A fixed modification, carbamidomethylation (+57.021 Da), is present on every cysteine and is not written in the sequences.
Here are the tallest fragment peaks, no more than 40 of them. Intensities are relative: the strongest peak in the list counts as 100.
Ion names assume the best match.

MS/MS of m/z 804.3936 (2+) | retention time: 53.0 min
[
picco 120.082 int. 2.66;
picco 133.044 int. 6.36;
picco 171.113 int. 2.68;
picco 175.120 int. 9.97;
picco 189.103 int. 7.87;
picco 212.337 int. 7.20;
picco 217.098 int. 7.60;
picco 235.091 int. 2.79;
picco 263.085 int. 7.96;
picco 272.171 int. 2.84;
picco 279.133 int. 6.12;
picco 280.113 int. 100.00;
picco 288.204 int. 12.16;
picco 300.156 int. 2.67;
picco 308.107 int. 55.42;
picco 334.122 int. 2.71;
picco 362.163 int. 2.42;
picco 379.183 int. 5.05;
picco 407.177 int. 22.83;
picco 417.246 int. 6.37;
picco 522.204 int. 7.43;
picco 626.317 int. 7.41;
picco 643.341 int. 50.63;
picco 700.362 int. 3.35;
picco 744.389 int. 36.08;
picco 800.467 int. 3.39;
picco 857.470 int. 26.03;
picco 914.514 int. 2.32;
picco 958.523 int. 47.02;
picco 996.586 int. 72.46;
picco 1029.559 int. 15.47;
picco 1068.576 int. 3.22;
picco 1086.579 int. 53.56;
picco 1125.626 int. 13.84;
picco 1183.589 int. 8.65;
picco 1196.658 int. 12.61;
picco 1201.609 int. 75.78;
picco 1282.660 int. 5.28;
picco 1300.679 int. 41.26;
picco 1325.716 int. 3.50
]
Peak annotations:
120.082: imm. F
133.044: a1
175.120: y1
280.113: a2
288.204: y2
308.107: b2
379.183: a3
407.177: b3
417.246: y3
522.204: b4
626.317: y5-NH3
643.341: y5
744.389: y6
857.470: y7
958.523: y8
1029.559: y9
1068.576: y10-H2O
1086.579: y10
1183.589: y11-H2O
1201.609: y11
1282.660: y12-H2O
1300.679: y12
Rank 1: CFVDGATLTPEEIR
Est. probability: 0.99
Elemental formula: C69H110N18O24S; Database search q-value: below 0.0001; Neutral mass: 1606.773 Da; Order not shown by the fragments: C1-F2, P10-E11
Probable second peptide in the scan: LGLEAEPVSTQVIPR, charge 2, m/z 804.95; its peaks: b2 171.113, y2 272.171, y7 800.467, y9 996.586, y10 1125.626, y11 1196.658, y12 1325.716

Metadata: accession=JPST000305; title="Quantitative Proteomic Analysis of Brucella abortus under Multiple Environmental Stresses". Organism: Brucella abortus. Experimental condition: strain: 104-M; material: cells. Protein cleavage by trypsin. MS used: Q Exactive.